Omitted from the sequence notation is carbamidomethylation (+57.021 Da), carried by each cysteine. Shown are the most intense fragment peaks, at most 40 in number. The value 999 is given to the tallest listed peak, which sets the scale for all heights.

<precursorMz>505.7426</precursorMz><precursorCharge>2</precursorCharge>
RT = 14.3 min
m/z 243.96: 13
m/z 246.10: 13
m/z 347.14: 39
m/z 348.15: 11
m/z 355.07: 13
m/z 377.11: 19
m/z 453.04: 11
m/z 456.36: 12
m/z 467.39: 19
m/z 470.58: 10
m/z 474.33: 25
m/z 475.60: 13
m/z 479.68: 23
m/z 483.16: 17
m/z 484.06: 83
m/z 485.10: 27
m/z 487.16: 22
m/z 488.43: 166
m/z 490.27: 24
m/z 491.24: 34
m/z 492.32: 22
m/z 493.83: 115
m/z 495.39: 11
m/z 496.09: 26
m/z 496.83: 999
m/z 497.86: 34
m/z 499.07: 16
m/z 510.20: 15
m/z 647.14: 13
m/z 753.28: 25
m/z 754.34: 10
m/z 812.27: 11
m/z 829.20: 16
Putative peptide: QENEYTVK
Probability correct: 0.98
Monoisotopic mass: 1009.4716 Da
Precursor error: -1.0 ppm
Share of listed intensity explained: 62%
Cleavages seen: 2 of 7
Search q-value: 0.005
Order not shown by the fragments: Q1-E2, N3-Y5, T6-K8
Ions assigned:
mz,ion
347.14,y_3
484.06,b_4-NH3
485.10,b_4-NH3 13C
496.83,precursor-H2O²⁺
753.28,y_6
754.34,y_6 13C

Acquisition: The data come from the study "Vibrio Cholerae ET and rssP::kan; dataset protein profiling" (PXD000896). Sample source (organism): Vibrio cholerae. Recorded for this sample: strain: N16961 (El Tor O1); material: culture supernatant; genotype: wild type; medium: LB broth; fraction: gel segment 10. The proteins underwent trypsin digestion. Measured on LTQ Orbitrap Velos. The fragment scans are low resolution (about ±0.5 m/z).